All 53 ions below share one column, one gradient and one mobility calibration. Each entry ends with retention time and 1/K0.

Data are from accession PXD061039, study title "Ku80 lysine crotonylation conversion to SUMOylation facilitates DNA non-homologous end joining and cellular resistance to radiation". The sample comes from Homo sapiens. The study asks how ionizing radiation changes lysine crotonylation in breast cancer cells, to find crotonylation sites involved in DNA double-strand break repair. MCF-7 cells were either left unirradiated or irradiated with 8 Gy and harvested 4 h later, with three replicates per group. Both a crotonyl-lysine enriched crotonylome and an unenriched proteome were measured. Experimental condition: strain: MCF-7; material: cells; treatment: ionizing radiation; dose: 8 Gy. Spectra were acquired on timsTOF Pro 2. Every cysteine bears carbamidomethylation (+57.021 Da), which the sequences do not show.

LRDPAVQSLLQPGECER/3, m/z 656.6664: 34.6 min, 1/K0 0.866
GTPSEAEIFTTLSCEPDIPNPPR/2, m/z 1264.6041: 66.9 min, 1/K0 1.326
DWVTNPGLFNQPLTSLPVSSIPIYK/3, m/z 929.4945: 85.0 min, 1/K0 0.997
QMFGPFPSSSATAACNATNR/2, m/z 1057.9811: 39.8 min, 1/K0 1.196
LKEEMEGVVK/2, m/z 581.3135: 9.9 min, 1/K0 0.905
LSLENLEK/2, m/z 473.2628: 41.4 min, 1/K0 0.852
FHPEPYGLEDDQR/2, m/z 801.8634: 20.1 min, 1/K0 1.037
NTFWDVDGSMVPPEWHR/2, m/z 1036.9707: 62.4 min, 1/K0 1.176
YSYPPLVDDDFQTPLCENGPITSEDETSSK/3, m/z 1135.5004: 69.3 min, 1/K0 1.099
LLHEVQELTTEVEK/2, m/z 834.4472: 40.6 min, 1/K0 1.096
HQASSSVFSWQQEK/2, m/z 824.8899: 19.2 min, 1/K0 1.063
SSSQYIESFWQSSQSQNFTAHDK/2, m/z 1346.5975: 48.5 min, 1/K0 1.348
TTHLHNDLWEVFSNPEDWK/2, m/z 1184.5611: 64.1 min, 1/K0 1.256
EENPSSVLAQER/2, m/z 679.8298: 18.9 min, 1/K0 0.975
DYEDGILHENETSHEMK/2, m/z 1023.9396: 20.6 min, 1/K0 1.134
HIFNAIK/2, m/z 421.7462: 9.8 min, 1/K0 0.825
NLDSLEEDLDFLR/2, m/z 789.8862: 77.6 min, 1/K0 1.049
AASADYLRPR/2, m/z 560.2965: 7.8 min, 1/K0 0.939
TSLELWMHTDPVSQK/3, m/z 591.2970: 43.6 min, 1/K0 0.846
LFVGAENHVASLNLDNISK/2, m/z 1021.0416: 48.4 min, 1/K0 1.221
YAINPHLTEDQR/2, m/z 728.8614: 16.4 min, 1/K0 1.012
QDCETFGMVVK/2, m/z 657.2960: 30.0 min, 1/K0 0.976
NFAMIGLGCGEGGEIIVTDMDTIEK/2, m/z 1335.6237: 80.0 min, 1/K0 1.334
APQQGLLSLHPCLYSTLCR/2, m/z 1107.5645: 54.4 min, 1/K0 1.291
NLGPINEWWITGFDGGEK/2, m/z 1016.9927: 78.8 min, 1/K0 1.162
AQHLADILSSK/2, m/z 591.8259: 20.0 min, 1/K0 0.964
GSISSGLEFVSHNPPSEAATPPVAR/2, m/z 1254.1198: 42.8 min, 1/K0 1.355
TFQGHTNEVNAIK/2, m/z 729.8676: 8.2 min, 1/K0 1.019
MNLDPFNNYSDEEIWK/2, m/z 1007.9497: 70.2 min, 1/K0 1.181
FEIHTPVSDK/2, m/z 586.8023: 20.0 min, 1/K0 0.927
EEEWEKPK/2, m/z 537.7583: 4.6 min, 1/K0 0.848
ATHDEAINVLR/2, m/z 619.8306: 13.7 min, 1/K0 0.956
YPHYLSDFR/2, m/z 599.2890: 25.3 min, 1/K0 0.920
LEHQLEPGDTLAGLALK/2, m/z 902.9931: 47.7 min, 1/K0 1.158
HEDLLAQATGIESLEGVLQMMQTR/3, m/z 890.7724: 84.7 min, 1/K0 0.995
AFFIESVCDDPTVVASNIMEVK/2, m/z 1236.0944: 79.8 min, 1/K0 1.348
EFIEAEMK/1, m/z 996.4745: 23.2 min, 1/K0 1.147
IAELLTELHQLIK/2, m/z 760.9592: 72.2 min, 1/K0 1.095
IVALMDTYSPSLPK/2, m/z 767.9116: 53.6 min, 1/K0 1.055
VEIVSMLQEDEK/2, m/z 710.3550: 44.6 min, 1/K0 1.002
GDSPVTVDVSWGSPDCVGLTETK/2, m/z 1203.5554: 59.5 min, 1/K0 1.276
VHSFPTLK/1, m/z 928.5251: 11.3 min, 1/K0 1.104
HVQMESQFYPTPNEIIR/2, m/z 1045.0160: 44.7 min, 1/K0 1.196
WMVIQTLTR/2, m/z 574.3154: 49.5 min, 1/K0 0.889
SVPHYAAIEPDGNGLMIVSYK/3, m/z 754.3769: 52.8 min, 1/K0 0.936
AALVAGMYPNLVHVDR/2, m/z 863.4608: 47.5 min, 1/K0 1.151
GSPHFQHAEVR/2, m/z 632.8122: 1.7 min, 1/K0 0.922
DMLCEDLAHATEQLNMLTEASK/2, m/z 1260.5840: 78.5 min, 1/K0 1.343
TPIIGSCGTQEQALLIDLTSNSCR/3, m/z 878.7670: 70.8 min, 1/K0 1.109
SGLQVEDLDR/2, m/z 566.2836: 24.1 min, 1/K0 0.885
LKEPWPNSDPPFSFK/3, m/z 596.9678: 49.3 min, 1/K0 0.781
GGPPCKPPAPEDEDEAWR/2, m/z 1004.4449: 20.6 min, 1/K0 1.160
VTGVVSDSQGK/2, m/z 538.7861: 5.0 min, 1/K0 0.866